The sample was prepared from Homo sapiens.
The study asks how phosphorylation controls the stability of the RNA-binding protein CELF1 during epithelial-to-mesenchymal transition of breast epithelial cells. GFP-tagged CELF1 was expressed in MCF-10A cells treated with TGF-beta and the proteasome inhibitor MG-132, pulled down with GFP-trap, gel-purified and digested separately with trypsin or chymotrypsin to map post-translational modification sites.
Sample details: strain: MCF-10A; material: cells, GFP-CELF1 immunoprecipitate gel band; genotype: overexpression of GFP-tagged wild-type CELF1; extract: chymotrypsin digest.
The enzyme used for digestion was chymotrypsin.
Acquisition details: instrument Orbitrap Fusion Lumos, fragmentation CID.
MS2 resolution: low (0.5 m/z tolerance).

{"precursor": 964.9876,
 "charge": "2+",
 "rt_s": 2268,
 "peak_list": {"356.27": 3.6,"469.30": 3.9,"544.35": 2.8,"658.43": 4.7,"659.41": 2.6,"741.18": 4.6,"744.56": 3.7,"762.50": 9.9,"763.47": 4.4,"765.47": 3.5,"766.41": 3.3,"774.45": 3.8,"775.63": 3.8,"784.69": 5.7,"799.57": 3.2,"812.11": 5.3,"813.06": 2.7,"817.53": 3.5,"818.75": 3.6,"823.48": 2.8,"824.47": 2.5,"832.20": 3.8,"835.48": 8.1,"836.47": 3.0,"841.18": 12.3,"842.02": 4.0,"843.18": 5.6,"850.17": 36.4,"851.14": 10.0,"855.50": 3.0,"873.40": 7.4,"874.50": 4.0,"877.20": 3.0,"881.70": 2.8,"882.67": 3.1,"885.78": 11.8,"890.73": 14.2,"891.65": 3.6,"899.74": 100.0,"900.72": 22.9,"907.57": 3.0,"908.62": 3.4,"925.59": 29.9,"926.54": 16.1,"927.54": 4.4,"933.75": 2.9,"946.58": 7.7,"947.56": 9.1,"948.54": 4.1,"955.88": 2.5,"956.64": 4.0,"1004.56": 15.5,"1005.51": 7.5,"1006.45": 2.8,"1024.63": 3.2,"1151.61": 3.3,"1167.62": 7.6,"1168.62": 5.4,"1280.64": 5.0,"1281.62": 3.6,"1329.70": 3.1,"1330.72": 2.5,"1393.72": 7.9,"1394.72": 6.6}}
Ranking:
1. KGETKAFYPEEISSMVL [90%]
Modifications: none
Elemental formula: C87H137N19O28S
Calculated mass: 1927.9601 Da
Matched intensity: 56%
From protein: Heat shock 70 kDa protein 1A (HSPA1A, P0DMV8)
Residues: 108-124
Neutral mass: 1927.961 Da
Order taken from the database: K1-K5, A6-F7, P9-E10, S13-M15
Annotation: b5 = 544.35 | b7-H2O = 744.56 | b7 = 762.50 | b7 iso1 = 763.47 | b15-H2O++ = 841.18 | b15++ = 850.17 | b16-H2O++ = 890.73 | b16++ = 899.74 | b8 = 925.59 | b8 iso1 = 926.54 | y9 = 1004.56 | b10 = 1151.61 | y10 = 1167.62 | y10 iso1 = 1168.62 | b11 = 1280.64 | b11 iso1 = 1281.62 | b12 = 1393.72 | b12 iso1 = 1394.72